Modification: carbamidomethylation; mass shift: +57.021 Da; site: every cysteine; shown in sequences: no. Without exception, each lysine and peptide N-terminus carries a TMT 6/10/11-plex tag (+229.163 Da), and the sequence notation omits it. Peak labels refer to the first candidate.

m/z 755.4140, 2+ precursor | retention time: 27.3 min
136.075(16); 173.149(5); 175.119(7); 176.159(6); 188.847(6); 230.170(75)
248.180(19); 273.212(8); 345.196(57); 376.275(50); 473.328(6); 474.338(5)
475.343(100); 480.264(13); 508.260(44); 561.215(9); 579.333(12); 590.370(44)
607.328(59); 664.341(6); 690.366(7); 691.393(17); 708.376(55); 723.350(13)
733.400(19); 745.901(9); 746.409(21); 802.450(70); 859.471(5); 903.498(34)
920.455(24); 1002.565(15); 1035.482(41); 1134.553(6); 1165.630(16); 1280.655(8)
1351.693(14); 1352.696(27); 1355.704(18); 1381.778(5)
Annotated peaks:
| m/z | ion |
|---|---|
| 136.075 | immonium Y |
| 230.170 | intact tag |
| 345.196 | b1 |
| 376.275 | y1 |
| 475.343 | y2 |
| 480.264 | a2 |
| 508.260 | b2 |
| 579.333 | a3 |
| 590.370 | y3 |
| 607.328 | b3 |
| 690.366 | b4-H2O |
| 708.376 | b4 |
| 746.409 | prec-H2O^2 |
| 802.450 | y5 |
| 903.498 | y6 |
| 920.455 | b6 |
| 1002.565 | y7 |
| 1035.482 | b7 |
| 1134.553 | b8 |
| 1165.630 | y8 |
Peptide: DYVTPDDVK
Assignment confidence: confident, 99%
Formula: C62[13C]8H110N12[15N]2O22 | Calculated monoisotopic mass: 1508.8128 Da | Precursor mass error: +0.4 ppm | Explained intensity: 78% | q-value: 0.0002

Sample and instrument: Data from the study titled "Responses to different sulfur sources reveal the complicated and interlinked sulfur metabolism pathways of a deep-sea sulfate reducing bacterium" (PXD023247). The sample was prepared from Oceanidesulfovibrio marinus. The sample: run type: fraction series; strain: CS1; material: cells. The enzyme used for digestion was trypsin. The instrument was Q Exactive Plus, and the fragmentation method was HCD.